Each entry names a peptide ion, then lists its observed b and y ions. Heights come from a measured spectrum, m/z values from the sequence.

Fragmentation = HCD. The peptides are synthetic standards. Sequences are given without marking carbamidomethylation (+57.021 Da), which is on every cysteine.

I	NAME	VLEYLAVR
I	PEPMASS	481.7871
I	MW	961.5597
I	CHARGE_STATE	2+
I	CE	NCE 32
      mass       Int. assignment
--------------------------------
   175.119       0.30         y1
   213.160       0.39         b2
   229.658       0.01       y4^2
   274.187       0.05         y2
   342.202       0.09         b3
   345.224       0.19         y3
   375.711       0.01       y6^2
   432.253       0.01       y7^2
   458.309       0.19         y4
   505.266       0.02         b4
   621.372       0.48         y5
   689.387       0.02         b6
   750.414       1.00         y6
   863.499       0.23         y7
$$$$

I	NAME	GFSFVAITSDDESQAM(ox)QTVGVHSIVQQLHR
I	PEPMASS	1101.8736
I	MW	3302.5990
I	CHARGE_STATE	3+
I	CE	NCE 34
      mass       Int. assignment
--------------------------------
   175.119       1.00         y1
   205.097       0.18         b2
   292.129       0.23         b3
   312.178       0.19         y2
   425.262       0.32         y3
   980.564       0.37         y8
  1117.623       0.57         y9
  1273.712       0.42        y11
$$$$

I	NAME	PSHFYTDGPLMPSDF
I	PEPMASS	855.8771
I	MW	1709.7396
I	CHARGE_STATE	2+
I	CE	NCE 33
      mass       Int. assignment
--------------------------------
   166.086       0.16         y1
   185.092       0.34         b2
   281.113       0.19         y2
   322.151       0.10         b3
   368.145       0.12         y3
   453.193       0.04       b8^2
   465.198       1.00         y4
   469.219       0.16         b4
   501.719       0.12       b9^2
   558.261       0.04      b10^2
   596.238       0.10         y5
   632.283       0.12         b5
   733.330       0.07         b6
   848.357       0.21         b7
   905.379       0.30         b8
  1002.432       0.07         b9
  1079.471       0.02        y10
  1115.516       0.51        b10
  1246.556       0.35        b11
$$$$

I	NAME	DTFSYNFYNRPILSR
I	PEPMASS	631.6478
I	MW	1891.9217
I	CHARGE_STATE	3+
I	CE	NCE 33
      mass       Int. assignment
--------------------------------
   175.119       0.08         y1
   217.082       0.12         b2
   262.151       0.01         y2
   293.190       0.01       y5^2
   364.150       0.01         b3
   371.240       0.02       y6^2
   375.235       0.01         y3
   428.262       0.04       y7^2
   451.182       0.01         b4
   488.319       0.01         y4
   509.793       0.07       y8^2
   583.327       0.14       y9^2
   585.372       0.10         y5
   640.349       0.30      y10^2
   721.881       0.42      y11^2
   765.397       1.00      y12^2
   838.931       0.59      y13^2
   889.455       0.01      y14^2
  1018.579       0.01         y8
  1165.648       0.01         y9
$$$$

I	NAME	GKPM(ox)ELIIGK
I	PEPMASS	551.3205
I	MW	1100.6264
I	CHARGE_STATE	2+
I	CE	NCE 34
      mass       Int. assignment
--------------------------------
   147.113       0.29         y1
   186.124       0.40         b2
   204.134       0.45         y2
   280.131       0.02       b5^2
   317.218       0.17         y3
   430.302       0.06         y4
   458.762       1.00       y8^2
   522.810       0.02       y9^2
   543.386       0.04         y5
   672.339       0.04         b6
   672.429       0.13         y6
   785.423       0.09         b7
   819.464       0.08         y7
   898.507       0.05         b8
   916.517       0.38         y8
$$$$

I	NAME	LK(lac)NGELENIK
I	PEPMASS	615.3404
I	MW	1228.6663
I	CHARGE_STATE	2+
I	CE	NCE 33
      mass       Int. assignment
--------------------------------
   147.113       0.19         y1
   260.197       0.08         y2
   314.207       0.33         b2
   374.240       0.18         y3
   428.250       0.05         b3
   485.272       0.05         b4
   503.282       0.11         y4
   558.798       0.07       y9^2
   614.314       0.02         b5
   616.366       0.17         y5
   727.398       0.02         b6
   745.409       0.05         y6
   802.430       0.36         y7
   856.441       0.01         b7
   916.473       1.00         y8
   970.484       0.03         b8
  1083.568       0.01         b9
  1116.589       0.15         y9
$$$$

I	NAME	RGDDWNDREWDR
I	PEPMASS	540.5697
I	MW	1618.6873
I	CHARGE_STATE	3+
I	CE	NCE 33
      mass       Int. assignment
--------------------------------
   175.119       1.00         y1
   214.130       0.02         b2
   290.146       0.09         y2
   315.635       0.02       b5^2
   329.157       0.28         b3
   381.188       0.41       y5^2
   438.702       0.04       y6^2
   444.184       0.96         b4
   476.225       0.18         y3
   495.723       0.05       y7^2
   508.221       0.12       b8^2
   572.742       0.10       b9^2
   588.763       0.91       y8^2
   605.268       0.16         y4
   630.263       0.12         b5
   646.276       0.21       y9^2
   665.782       0.10      b10^2
   703.790       0.02      y10^2
   723.295       0.79      b11^2
   732.300       0.49      y11^2
   744.306       0.06         b6
   859.333       0.22         b7
$$$$

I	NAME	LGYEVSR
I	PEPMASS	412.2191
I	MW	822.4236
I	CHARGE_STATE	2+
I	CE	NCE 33
      mass       Int. assignment
--------------------------------
   171.113       0.21         b2
   175.119       1.00         y1
   262.151       0.09         y2
   361.219       0.34         y3
   490.262       0.38         y4
   653.325       0.33         y5
   710.347       0.81         y6
$$$$

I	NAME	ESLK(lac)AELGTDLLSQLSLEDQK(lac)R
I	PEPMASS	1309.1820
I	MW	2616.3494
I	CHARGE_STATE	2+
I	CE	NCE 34
      mass       Int. assignment
--------------------------------
   175.119       1.00         y1
   503.294       0.98         y3
   618.321       0.64         y4
   730.362       0.36         b6
   747.363       0.76         y5
   860.447       0.33         y6
   947.479       0.68         y7
  1275.654       0.71        y10
$$$$

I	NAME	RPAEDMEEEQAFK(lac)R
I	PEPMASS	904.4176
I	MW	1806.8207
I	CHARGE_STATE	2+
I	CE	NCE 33
      mass       Int. assignment
--------------------------------
   175.119       1.00         y1
   254.161       0.18         b2
   454.241       0.17         b4
   569.268       0.71         b5
   593.341       0.38         y4
   829.351       0.13         b7
   958.393       0.17         b8
  1087.436       0.16         b9
  1433.600       0.09        b12
$$$$